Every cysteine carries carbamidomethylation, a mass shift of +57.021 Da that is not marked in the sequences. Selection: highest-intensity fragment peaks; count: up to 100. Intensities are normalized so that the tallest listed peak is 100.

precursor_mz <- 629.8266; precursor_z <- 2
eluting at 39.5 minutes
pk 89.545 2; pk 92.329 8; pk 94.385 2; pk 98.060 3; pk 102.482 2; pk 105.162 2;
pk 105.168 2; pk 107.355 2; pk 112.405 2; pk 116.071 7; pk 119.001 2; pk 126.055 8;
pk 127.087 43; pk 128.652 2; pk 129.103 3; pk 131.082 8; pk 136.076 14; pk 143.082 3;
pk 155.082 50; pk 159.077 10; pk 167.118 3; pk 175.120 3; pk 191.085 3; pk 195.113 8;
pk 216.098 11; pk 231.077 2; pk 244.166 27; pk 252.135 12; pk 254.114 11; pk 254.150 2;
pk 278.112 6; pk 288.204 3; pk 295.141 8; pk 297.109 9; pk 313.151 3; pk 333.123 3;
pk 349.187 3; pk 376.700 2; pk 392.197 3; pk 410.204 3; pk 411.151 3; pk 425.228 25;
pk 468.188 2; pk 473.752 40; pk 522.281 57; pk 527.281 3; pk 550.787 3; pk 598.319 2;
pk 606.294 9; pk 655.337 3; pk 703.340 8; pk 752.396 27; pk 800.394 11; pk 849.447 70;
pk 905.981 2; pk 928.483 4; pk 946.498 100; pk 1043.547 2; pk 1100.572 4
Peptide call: SAGPPPPGAGPEPK (0.99)
Molecular formula: C56H87N15O18; Theoretical neutral mass: 1257.6354 Da; Bonds covered: 9 of 13; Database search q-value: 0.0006; Neutral mass: 1257.639 Da; Order not fixed by the main ion series: S1-A2, G10-E12, P13-K14
Peak annotations: 127.087: int. GP-28, 129.103: y1-18, 131.082: a2, 155.082: int. GP, 159.077: b2, 167.118: int. PP-28, 195.113: int. PP, 216.098: b3, 244.166: y2, 252.135: int. GPP, 295.141: b4-18, 313.151: b4, 349.187: int. GPPP, 376.700: y8^2, 392.197: b5-18, 410.204: b5, 425.228: y9^2, 473.752: y10^2, 522.281: y11^2, 527.281: y5, 550.787: y12^2, 598.319: y6, 655.337: y7, 752.396: y8, 849.447: y9, 928.483: y10-18, 946.498: y10, 1043.547: y11, 1100.572: y12

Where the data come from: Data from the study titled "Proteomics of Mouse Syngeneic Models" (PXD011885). Biological source: Mus musculus. Sample details: strain: F9; tumor type: teratocarcinoma; extract: membrane-enriched fraction. The proteins had been digested by trypsin. The mass spectrometer used was Q Exactive, with HCD as the fragmentation method.